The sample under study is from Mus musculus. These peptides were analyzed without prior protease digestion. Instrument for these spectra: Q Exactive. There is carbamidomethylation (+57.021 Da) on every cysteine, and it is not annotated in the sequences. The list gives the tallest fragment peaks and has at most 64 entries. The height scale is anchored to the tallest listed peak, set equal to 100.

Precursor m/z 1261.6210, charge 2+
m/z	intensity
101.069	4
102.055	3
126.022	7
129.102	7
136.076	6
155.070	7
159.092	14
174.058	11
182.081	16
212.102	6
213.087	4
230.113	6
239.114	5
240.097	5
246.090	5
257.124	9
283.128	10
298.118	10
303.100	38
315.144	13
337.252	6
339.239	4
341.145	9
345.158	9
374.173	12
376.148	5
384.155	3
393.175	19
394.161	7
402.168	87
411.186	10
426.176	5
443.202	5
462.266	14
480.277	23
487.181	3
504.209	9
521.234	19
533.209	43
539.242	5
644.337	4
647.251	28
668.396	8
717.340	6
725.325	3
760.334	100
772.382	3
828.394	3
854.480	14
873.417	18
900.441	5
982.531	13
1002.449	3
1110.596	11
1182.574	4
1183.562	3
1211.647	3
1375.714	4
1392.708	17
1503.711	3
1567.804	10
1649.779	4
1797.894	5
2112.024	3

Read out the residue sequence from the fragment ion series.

The neutral mass calculated from the precursor m/z 1261.6210 and charge 2+ is 2521.227 Da.

Take water plus a proton (19.018) as the start and read the y series from the C-terminus:
y1 182.081: +163.063 = Y
y2 283.128: +101.047 = T
y3 411.186: +128.058 = Q
y4 539.242: +128.056 = Q
y5 725.325: +186.083 = W
y(n) 1182.574: +457.249 = a gap, not read here
y(n) 1392.708: +210.134 = maybe L/I + P; order not shown
Interval from the last y ion to the full peptide (MH+): 1129.53 = a gap, not read here

b series, N-terminal end first, starting from the mass of a proton (1.007):
b1 174.058: +173.051 = M with the terminal +42.01
b2 303.100: +129.042 = E
b3 402.168: +99.068 = V
b4 533.209: +131.041 = M
b5 647.251: +114.042 = N
b6 760.334: +113.083 = L/I
b7 873.417: +113.083 = L/I
b8 1002.449: +129.032 = E
b(n) 1567.804: +565.355 = a gap, not read here
b(n) 1797.894: +230.090 = maybe E + T, or M + V; order not shown
b(n) 2112.024: +314.130 = maybe Q + W; order not shown
Gap from the last b ion to MH+ - H2O: 392.20 = a gap, not read here

The complement of y 1392.708 lies 128.09 from b 1002.449: Q
The complement of y 1182.574 lies 227.14 from b 1567.804: maybe A + R, or L/I + N, or Q + V; order not shown

Putting the steps together: (ac)-MEVMNLLEQ(210.134 Da)(227.14 Da)(230.090 Da)WQQTY. This is not a full sequence. Read L as L or I.

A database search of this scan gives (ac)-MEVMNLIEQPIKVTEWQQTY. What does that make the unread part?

PI accounts for the 210.134 gap (calc. 210.137).
KV accounts for the 227.14 gap (calc. 227.163).
TE accounts for the 230.090 gap (calc. 230.090).
Peptide mass: 2521.223 Da (calculated).

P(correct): 99%
Identified fragments: 182.081 y(1); 283.128 y(2); 411.186 y(3); 539.242 y(4); 725.325 y(5); 1182.574 y(9); 1392.708 y(11); 174.058 b(1); 303.100 b(2); 402.168 b(3); 533.209 b(4); 647.251 b(5); 760.334 b(6); 873.417 b(7); 1002.449 b(8); 1567.804 b(13); 1797.894 b(15); 2112.024 b(17); 393.175 y(3)-H2O; 394.161 y(3)-NH3; 521.234 y(4)-H2O; 384.155 b(3)-H2O; 374.173 a(3); 212.102 internal QT-H2O; 230.113 internal QT; 246.090 internal MN; 257.124 internal QQ; 315.144 internal WQ; 339.239 internal PIK; 345.158 internal VMN; 443.202 internal WQQ; 668.396 internal PIKVTE; 101.069 Q immonium; 102.055 E immonium; 136.076 Y immonium; 159.092 W immonium